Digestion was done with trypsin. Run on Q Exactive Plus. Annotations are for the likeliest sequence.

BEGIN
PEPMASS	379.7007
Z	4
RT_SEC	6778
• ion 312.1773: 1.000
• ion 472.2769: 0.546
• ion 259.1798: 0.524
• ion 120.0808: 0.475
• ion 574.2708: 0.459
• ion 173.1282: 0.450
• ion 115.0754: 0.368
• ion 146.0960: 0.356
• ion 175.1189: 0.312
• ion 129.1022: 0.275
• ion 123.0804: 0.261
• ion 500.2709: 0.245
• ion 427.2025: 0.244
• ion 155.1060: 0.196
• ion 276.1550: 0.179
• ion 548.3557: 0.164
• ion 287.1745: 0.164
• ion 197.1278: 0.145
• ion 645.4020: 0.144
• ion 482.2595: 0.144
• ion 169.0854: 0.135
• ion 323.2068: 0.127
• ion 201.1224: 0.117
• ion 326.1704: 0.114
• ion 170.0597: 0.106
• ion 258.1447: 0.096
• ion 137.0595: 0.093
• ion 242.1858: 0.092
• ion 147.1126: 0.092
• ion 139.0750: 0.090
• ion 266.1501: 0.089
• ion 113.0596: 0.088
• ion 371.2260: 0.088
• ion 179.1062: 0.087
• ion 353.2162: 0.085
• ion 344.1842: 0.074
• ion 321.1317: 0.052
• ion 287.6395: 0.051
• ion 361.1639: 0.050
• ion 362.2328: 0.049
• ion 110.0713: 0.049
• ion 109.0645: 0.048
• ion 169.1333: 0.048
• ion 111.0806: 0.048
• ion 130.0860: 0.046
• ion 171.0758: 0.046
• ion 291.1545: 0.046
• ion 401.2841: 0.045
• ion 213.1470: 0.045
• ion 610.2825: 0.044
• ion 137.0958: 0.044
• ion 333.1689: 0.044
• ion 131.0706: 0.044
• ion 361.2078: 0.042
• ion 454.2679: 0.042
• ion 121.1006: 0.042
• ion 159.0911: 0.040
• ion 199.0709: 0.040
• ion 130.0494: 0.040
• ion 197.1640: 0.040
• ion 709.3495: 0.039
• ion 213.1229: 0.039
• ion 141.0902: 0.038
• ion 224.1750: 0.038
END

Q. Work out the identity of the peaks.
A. 175.1189 y1 +R | 312.1773 y2 +H | 427.2025 y3 +D | 574.2708 y4 +F | 287.6395 y4^2 | 344.1842 y5^2 +L | 242.1858 b2 +KL | 371.2260 b3 +E | 500.2709 b4 +E | 224.1750 b2-H2O | 353.2162 b3-H2O | 482.2595 b4-H2O | 472.2769 a4 | 110.0713 imm H | 120.0808 imm F

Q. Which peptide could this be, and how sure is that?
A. KLEEIESLFDHR
Confidence: confident

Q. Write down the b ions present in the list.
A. b2, b3 and b4.

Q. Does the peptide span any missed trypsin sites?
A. 1 in total, after K1.

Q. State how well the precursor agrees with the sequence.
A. Since the calculated m/z is 379.7005, the error works out to +0.5 ppm.

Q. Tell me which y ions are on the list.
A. y1, y2, y3, y4 and y5.